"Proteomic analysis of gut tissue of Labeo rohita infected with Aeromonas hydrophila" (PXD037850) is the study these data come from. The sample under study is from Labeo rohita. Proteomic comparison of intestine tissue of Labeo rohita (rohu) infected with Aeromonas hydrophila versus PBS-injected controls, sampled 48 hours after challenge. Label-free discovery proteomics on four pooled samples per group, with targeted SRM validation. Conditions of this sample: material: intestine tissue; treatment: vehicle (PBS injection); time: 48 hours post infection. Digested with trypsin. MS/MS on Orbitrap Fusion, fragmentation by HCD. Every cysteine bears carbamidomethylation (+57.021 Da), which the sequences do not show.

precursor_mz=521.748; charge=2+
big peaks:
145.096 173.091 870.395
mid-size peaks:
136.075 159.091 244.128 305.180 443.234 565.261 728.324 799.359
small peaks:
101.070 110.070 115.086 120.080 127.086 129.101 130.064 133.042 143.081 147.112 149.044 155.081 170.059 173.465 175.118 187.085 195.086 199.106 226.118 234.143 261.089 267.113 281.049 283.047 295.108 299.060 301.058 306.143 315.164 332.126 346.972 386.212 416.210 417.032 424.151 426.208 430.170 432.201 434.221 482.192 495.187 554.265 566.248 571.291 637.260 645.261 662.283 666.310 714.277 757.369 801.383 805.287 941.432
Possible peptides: {"TAAAYMEASK": 0.99}
Mods: none
Chemical formula: C44H71N11O16S
Monoisotopic mass: 1041.4801 Da
Share of listed intensity explained: 63%
Bonds covered: 9 of 9
From protein: ATP synthase subunit mitochondrial-like protein (ROHU_020031, A0A498LBS5)
Position in protein: 135-144
Organism: Labeo rohita
Residues whose order the peaks leave open: none
Fragment annotation: y_1 (147.112) | y_2 (234.143) | y_3 (305.180) | y_4 (434.221) | y_5 (565.261) | y_6 (728.324) | y_7 (799.359) | y_8 (870.395) | y_9 (941.432) | b_2 (173.091) | b_3 (244.128) | b_4 (315.164) | y_1-H2O (129.101) | y_4-H2O (416.210) | b_2-H2O (155.081) | b_3-H2O (226.118) | a_2 (145.096) | int AA-CO (115.086) | int AA (143.081) | int ME (261.089) | int YM-CO (267.113) | int YM (295.108) | int AAY (306.143) | int MEA (332.126) | int YME (424.151) | int AYME (495.187) | immonium Y (136.075)